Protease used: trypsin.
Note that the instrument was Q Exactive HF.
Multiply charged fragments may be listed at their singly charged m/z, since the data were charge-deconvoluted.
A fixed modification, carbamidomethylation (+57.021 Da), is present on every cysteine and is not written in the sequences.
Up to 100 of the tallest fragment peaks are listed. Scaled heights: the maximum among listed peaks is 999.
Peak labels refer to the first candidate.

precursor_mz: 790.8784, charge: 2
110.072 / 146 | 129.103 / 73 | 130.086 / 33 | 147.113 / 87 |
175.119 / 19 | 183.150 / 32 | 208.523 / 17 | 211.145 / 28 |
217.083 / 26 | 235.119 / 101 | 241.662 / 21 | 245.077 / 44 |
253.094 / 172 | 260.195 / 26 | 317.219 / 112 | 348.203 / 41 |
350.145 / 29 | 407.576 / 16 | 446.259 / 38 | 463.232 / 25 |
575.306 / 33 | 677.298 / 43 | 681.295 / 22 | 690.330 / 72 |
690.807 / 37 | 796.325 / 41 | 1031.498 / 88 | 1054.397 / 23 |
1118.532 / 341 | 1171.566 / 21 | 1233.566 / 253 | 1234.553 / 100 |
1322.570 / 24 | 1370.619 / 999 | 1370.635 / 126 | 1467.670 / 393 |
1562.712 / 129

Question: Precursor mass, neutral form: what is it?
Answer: It is 1579.742 Da, since (m/z − 1.00728) × 2 gives that value.

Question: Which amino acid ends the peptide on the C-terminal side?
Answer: That is lysine (K).

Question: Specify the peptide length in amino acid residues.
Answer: 15 residues.

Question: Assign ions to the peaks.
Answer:
147.11	y1
260.20	y2
317.22	y3
446.26	y4
575.31	y5
690.33	y6
1031.50	y10
1118.53	y11
1233.57	y12
1370.62	y13
1467.67	y14
211.15	b2
348.20	b3
463.23	b4
129.10	y1-18
130.09	y1-17
677.30	y13-17^2+
183.15	a2
217.08	int(DE-28)
235.12	int(PH)
245.08	int(DE)
253.09	int(HD)
350.15	int(PHD)
110.07	immonium H

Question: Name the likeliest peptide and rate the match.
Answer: LPHDSGNAVDEEGLK
Est. probability: 0.99
Close rivals: -

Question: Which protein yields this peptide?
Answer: Acireductone dioxygenase (ADI1, A0A366Q775), residues 15 to 29.

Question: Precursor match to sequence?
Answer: Error -3.5 ppm vs. calculated m/z 790.8812.

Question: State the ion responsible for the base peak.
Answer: Ion y13 is the peak at m/z 1370.619: the last 13 residues (HDSGNAVDEEGLK), charge 1+.